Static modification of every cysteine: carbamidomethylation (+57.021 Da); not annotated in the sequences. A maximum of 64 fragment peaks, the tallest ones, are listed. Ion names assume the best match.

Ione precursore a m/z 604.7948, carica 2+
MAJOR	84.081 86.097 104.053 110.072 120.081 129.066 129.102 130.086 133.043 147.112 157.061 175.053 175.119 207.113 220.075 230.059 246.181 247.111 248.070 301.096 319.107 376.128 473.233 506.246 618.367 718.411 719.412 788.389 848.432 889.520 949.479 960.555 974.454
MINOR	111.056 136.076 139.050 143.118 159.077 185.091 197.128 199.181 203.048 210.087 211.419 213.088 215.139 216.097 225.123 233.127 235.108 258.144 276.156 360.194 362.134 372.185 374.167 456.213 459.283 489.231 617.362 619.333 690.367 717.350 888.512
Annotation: 84.081 is K-NH3 immonium, 86.097 is L/I immonium, 104.053 is M immonium, 111.056 is b2-H2O, 129.066 is b2, 129.102 is y1-H2O, 130.086 is y1-NH3, 147.112 is y1, 258.144 is y2-H2O, 276.156 is y2, 506.246 is y4, 619.333 is y5, 690.367 is y6, 848.432 is y8, 949.479 is y9
Proposed peptide: AGMTGTALTEEK
Match probability: 0.99
PTMs: none
Chemical formula: C49H85N13O20S
Precursor mass error: -0.3 ppm
Matched intensity: 31%
Backbone bonds with an ion: 8 of 11

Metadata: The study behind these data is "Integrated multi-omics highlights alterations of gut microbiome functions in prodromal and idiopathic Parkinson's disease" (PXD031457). Sample conditions: organism: human gut metagenome; material: feces. The peptides come from proteins digested with trypsin. The experiment used Q Exactive HF as its mass spectrometer.